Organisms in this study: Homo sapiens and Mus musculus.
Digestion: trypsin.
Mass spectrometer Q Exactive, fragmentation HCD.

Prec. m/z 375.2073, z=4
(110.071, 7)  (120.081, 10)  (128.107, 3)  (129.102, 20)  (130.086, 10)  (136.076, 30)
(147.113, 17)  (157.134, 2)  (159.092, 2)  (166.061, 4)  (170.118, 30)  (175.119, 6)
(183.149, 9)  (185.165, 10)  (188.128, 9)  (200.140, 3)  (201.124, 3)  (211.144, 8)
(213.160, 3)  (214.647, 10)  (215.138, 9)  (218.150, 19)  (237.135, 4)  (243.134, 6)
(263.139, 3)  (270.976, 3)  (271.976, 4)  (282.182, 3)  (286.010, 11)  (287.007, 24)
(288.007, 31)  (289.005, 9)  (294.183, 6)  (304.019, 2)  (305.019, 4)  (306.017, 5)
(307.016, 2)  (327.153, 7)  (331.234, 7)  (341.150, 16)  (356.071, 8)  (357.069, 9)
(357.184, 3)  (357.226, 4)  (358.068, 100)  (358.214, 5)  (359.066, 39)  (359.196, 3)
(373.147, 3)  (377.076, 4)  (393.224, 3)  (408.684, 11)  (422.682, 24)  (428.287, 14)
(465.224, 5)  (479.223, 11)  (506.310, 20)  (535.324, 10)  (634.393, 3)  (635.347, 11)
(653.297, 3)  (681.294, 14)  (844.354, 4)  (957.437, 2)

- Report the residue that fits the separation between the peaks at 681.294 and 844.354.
  That is a gap of 163.060, so it matches tyrosine (Y) (residue mass 163.063).

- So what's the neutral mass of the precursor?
  1496.800 Da, calculated as (m/z − 1.00728) × 4.

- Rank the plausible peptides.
  1. VHC(cam)FHYLIPLAK: very strong

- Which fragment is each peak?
  110.071  H immonium
120.081  F immonium
129.102  y1-H2O
130.086  y1-NH3
136.076  Y immonium
147.113  y1
200.140  y2-H2O
201.124  y2-NH3
214.647  y4^2+
218.150  y2
237.135  b2
282.182  int. PLA
331.234  y3
341.150  b5^2+
422.682  b6^2+
428.287  y4
479.223  b7^2+
653.297  a5
681.294  b5
844.354  b6
957.437  b7

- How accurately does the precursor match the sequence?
  The mass error is +2.6 ppm, as the calculated m/z is 375.2063.

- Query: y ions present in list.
  y1, y2, y3 and y4.

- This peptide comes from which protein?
  Exocyst complex component 4 (EXOC4, Q96A65, Homo sapiens), residues 784 to 795 (other genes whose proteins hold it: 1).